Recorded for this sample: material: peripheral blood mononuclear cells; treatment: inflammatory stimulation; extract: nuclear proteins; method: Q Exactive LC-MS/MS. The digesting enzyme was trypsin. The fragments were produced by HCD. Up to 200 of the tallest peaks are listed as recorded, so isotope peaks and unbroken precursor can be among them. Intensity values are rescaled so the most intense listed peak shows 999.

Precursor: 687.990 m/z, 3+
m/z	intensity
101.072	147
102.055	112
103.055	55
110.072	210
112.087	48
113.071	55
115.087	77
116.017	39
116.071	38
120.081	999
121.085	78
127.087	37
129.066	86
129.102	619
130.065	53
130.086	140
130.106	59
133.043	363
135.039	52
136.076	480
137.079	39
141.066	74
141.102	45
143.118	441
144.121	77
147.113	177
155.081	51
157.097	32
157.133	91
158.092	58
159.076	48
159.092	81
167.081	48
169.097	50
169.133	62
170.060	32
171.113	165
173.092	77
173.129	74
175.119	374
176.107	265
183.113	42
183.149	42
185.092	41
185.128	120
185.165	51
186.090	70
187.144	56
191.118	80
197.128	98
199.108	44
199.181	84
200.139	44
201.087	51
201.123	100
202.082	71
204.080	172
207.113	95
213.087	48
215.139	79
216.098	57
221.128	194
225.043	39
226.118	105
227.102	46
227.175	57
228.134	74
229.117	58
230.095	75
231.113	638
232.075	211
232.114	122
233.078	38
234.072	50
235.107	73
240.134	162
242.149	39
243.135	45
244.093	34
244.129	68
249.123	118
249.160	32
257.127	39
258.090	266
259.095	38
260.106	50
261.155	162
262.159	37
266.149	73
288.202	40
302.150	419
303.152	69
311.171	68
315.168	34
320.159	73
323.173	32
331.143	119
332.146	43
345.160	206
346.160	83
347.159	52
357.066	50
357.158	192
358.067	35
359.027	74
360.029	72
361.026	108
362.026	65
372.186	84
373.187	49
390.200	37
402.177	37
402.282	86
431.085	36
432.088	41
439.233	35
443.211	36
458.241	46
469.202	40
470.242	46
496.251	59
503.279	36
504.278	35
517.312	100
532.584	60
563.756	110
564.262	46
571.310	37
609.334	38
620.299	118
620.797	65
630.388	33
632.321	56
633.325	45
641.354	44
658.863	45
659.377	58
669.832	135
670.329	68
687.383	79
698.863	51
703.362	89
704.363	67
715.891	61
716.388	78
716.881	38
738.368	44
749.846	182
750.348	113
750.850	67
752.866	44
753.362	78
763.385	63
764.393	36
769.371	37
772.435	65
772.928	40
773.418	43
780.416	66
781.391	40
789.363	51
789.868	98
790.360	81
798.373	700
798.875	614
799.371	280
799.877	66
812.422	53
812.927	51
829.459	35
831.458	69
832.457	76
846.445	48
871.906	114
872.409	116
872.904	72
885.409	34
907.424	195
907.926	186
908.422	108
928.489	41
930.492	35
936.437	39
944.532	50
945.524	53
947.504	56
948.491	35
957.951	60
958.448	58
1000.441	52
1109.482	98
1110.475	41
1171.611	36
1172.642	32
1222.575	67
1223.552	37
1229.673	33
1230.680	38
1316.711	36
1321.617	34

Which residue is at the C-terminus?
It is arginine (R).

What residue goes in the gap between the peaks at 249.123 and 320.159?
The gap comes to 71.036. The residue that fits is alanine (A), residue mass 71.037.

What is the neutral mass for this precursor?
From (m/z − 1.00728) × 3 we get 2060.948 Da.

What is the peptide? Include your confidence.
{"FTAFPC[Carbamidomethyl]VLGC[Carbamidomethyl]EGFTSGRR": "high"}

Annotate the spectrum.
102.055 -> imm E; 112.087 -> imm R-NH3; 120.081 -> imm F; 121.085 -> imm F 13C; 133.043 -> imm C(cam); 158.092 -> y1-NH3; 175.119 -> y1; 221.128 -> a2; 231.113 -> b2-H2O; 232.114 -> b2-H2O 13C; 249.123 -> b2; 302.150 -> b3-H2O; 303.152 -> b3-H2O 13C; 320.159 -> b3; 331.143 -> internal LGC[Carbamidomethyl]; 332.146 -> internal LGC[Carbamidomethyl] 13C; 357.158 -> internal PC[Carbamidomethyl]V; 373.187 -> internal C[Carbamidomethyl]VL; 458.241 -> y4-NH3; 470.242 -> internal PC[Carbamidomethyl]VL; 563.756 -> y10++; 564.262 -> y10++ 13C; 620.299 -> y11++; 620.797 -> y11++ 13C; 669.832 -> y12++; 670.329 -> y12++ 13C; 749.846 -> y13++; 750.348 -> y13++ 13C; 750.850 -> y13++ 13C2; 763.385 -> y7-NH3; 764.393 -> y7-NH3 13C; 780.416 -> y7; 789.363 -> y14-H2O++; 789.868 -> y14-NH3++; 798.373 -> y14++; 798.875 -> y14++ 13C; 799.371 -> y14++ 13C2; 799.877 -> y14++ 13C3; 871.906 -> y15++; 872.409 -> y15++ 13C; 872.904 -> y15++ 13C2; 907.424 -> y16++; 907.926 -> y16++ 13C; 908.422 -> y16++ 13C2; 957.951 -> y17++; 958.448 -> y17++ 13C; 1109.482 -> y10-NH3; 1321.617 -> y12-NH3